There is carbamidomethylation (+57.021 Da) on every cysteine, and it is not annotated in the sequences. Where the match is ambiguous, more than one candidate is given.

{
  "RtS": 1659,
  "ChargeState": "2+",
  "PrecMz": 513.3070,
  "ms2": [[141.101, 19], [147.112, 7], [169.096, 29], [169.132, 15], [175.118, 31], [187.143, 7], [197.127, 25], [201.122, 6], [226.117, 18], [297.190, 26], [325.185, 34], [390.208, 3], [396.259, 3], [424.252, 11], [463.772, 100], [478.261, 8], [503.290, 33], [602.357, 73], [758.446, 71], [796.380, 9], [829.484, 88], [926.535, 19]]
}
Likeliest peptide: VPAGVVLTNR
ID confidence: 99%
Mods: none; Formula: C45H80N14O13; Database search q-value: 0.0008; Precursor neutral mass: 1024.599 Da; Order not shown by the fragments: T8-N9
Peaks accounted for: int(PA-CO) at 141.101; int(PA) at 169.096; a2 at 169.132; y1 at 175.118; b2 at 197.127; int(PAG) at 226.117; a4 at 297.190; b4 at 325.185; y3 at 390.208; a5 at 396.259; b5 at 424.252; y9++ at 463.772; y4 at 503.290; y5 at 602.357; y7 at 758.446; y8 at 829.484; y9 at 926.535

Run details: Experimental condition: organism: Homo sapiens; material: dental calculus (ancient). Protease for the digest: trypsin. Data were collected on Q Exactive HF.